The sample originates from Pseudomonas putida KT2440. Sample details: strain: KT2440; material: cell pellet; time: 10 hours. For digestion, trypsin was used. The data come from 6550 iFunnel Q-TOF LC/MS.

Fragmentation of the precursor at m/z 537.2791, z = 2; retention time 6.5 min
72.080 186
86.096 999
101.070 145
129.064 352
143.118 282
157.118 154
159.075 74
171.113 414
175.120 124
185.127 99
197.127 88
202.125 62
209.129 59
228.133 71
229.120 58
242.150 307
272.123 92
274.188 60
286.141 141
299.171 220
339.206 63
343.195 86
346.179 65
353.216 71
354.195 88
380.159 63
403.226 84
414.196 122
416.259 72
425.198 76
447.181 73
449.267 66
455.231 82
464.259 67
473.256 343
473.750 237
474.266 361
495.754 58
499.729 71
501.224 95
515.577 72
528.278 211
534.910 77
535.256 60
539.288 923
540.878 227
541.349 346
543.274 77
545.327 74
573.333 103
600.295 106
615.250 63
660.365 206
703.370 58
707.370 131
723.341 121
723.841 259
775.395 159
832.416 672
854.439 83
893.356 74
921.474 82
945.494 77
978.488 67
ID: GALGDSVAEVR
Probability correct: 99%
Modifications: none | Formula: C44H76N14O17 | Mass error: -7.1 ppm | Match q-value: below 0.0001
Fragment assignments:
- immonium L/I, 86.096
- y8+, 832.416
- int LG, 171.113
- y4+, 474.266
- b2+, 129.064
- y9++, 473.256
- b3+, 242.150
- int LG-CO, 143.118
- b4+, 299.171
- prec-H2O++, 528.278
- y6+, 660.365
- immonium V, 72.080
- y7+, 775.395
- a2+, 101.070
- int LGD, 286.141
- y1+, 175.120
- b5+, 414.196
- b7+, 600.295
- y5+, 573.333
- int AL, 185.127
- b6+, 501.224
- y3+, 403.226
- y9+, 945.494
- y2+, 274.188
- int EV, 229.120